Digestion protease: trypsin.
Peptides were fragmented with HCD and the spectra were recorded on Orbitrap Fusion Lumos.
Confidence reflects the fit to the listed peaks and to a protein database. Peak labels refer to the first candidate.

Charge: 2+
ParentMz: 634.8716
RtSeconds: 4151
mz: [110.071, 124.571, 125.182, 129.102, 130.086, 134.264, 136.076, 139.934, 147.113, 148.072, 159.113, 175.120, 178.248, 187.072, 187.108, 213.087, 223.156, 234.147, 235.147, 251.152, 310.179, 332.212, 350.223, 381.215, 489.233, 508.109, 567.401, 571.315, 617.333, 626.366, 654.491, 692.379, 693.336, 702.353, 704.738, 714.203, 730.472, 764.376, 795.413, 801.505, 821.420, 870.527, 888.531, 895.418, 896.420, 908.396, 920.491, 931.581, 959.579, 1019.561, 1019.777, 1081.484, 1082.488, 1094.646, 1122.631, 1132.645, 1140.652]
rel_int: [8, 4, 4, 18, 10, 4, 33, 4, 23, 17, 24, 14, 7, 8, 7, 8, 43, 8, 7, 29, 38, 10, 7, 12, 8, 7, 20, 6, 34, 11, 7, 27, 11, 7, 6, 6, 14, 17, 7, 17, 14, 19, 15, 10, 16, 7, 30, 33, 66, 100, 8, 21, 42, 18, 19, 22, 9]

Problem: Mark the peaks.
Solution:
147.113  y1
310.179  y2
381.215  y3
702.353  y6
567.401  b5
730.472  b6
801.505  b7
888.531  b8
959.579  b9
1122.631  b10
129.102  y1-H2O
130.086  y1-NH3
1094.646  y10-H2O
870.527  b8-H2O
931.581  a9
626.366  precursor-NH3++
136.076  imm. Y

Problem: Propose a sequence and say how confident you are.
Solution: RLVVVYASAYK
Estimated probability: 99%

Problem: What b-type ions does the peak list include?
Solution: b5, b6, b7, b8, b9 and b10.

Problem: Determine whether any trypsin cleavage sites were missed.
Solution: 1, located after R1.

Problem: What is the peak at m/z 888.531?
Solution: The ion at m/z 888.531 is b8, corresponding to the first 8 residues (RLVVVYAS), charge 1+.

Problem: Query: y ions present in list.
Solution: y1, y2, y3 and y6.